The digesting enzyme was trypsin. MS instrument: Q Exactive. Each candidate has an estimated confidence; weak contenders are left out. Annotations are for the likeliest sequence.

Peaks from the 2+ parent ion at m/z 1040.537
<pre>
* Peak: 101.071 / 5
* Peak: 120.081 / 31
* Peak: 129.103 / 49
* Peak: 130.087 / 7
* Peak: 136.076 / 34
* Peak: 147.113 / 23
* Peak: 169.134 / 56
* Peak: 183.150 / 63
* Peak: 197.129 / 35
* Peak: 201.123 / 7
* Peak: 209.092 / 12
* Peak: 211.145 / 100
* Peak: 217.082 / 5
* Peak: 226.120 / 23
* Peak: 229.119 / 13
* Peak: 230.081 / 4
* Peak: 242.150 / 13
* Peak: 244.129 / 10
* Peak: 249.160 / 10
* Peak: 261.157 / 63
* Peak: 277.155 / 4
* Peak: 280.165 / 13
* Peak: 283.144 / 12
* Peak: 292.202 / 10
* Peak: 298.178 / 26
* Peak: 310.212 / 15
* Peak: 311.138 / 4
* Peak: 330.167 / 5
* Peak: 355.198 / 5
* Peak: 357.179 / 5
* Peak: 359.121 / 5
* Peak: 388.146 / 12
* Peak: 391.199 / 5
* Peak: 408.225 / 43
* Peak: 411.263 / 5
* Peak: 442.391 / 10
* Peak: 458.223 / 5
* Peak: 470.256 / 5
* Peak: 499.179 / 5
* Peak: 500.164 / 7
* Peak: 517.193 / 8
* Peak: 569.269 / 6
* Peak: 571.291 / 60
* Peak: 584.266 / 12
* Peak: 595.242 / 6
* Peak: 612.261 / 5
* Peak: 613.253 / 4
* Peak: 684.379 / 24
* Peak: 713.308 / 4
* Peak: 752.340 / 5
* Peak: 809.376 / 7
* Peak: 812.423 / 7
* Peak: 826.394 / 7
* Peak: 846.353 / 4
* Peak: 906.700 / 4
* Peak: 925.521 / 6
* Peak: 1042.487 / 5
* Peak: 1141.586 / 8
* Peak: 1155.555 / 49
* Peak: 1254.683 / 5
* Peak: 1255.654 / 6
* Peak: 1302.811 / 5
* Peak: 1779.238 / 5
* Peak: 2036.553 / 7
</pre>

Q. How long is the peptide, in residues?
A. Peptide length = 18 residues.

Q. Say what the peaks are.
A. y1 147.113, y2 261.157, y3 408.225, y4 571.291, y5 684.379, y6 812.423, y7 925.521, y9 1141.586, y10 1254.683, b2 211.145, b3 310.212, b4 411.263, b8 826.394, b11 1155.555, y1-H2O 129.103, y1-NH3 130.087, y2-NH3 244.129, y3-NH3 391.199, b3-H2O 292.202, b8-NH3 809.376, a2 183.150, internal PV-CO 169.134, internal PV 197.129, internal VT 201.123, internal TD 217.082, internal DL 229.119, internal LQ 242.150, internal LY-CO 249.160, internal LY 277.155, internal PVT-H2O 280.165, internal YF-CO 283.144, internal PVT 298.178, internal YF 311.138, internal LTD 330.167, internal PVTG 355.198, internal DLQ 357.179, internal NDE 359.121, internal TGND 388.146, internal TDLQ 458.223, internal PVTGND 584.266, imm. Q 101.071, imm. F 120.081, imm. Y 136.076

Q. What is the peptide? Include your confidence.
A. LPVTGNDELTDLQLYFNK
Assignment confidence: 99%

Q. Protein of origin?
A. Methyl-accepting chemotaxis protein (FUT82_14470, A0AAE6IVU1, Treponema phagedenis), residues 341 to 358; it is shared, with other genes numbering 1.

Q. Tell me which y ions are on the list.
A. y1, y2, y3, y4, y5, y6, y7, y9 and y10.

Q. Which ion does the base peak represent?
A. Assignment for m/z 211.145: b2, i.e. the first 2 residues (LP), charge 1+.

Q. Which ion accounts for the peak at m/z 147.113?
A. Assignment for m/z 147.113: y1, i.e. the last residue (K), charge 1+.